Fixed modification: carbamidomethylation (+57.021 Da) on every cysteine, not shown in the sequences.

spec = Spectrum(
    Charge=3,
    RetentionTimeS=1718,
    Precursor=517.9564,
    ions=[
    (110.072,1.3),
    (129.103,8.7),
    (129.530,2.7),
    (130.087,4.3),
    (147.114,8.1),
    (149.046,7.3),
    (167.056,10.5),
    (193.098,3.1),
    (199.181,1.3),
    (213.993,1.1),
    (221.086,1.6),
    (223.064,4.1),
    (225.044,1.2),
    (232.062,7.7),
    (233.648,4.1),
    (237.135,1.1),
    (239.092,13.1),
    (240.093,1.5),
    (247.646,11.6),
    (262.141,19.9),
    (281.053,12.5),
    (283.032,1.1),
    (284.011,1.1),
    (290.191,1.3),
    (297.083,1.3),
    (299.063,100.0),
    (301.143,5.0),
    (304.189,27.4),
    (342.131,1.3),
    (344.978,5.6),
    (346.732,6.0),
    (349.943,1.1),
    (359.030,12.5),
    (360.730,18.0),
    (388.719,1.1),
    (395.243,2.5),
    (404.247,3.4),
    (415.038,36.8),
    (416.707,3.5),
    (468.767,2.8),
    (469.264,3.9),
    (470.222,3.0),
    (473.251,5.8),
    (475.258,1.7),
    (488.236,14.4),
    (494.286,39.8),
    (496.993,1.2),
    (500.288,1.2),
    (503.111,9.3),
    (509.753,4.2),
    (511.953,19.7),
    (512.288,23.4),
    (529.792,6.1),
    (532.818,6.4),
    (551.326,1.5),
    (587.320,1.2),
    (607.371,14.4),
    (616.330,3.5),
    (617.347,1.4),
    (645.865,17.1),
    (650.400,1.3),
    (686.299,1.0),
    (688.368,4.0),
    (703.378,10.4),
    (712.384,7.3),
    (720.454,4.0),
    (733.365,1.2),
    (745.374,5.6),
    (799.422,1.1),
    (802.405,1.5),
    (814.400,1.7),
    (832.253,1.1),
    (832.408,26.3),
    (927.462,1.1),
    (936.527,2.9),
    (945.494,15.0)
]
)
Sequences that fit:
#1 RLSHLLSEKPEDK [secure]
PTMs: none | Formula: C67H114N20O22 | Calculated mass: 1550.8417 Da | Precursor error: +3.7 ppm | Share of listed intensity explained: 53% | Cleavages seen: 8 of 12 | Species: Homo sapiens | Observed mass: 1550.847 Da
Fragment assignments: 110.072 immonium H; 129.103 y1-18; 130.087 y1-17; 147.114 y1; 247.646 b4^2+; 262.141 y2; 304.189 b5^2+; 342.131 internal PED; 360.730 b6^2+; 395.243 b7-18^2+; 404.247 b7^2+; 416.707 y7^2+; 468.767 b8^2+; 470.222 y4-18; 473.251 y8^2+; 488.236 y4; 494.286 b4; 511.953 prec-18^3+; 512.288 prec-18^3+ isotope; 529.792 y9^2+; 532.818 b9^2+; 607.371 b5; 616.330 y5; 645.865 b11^2+; 703.378 b12^2+; 720.454 b6; 745.374 y6; 814.400 y7-18; 832.408 y7; 936.527 b8; 945.494 y8

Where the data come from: Species: Homo sapiens. The experiment used HCD for fragmentation.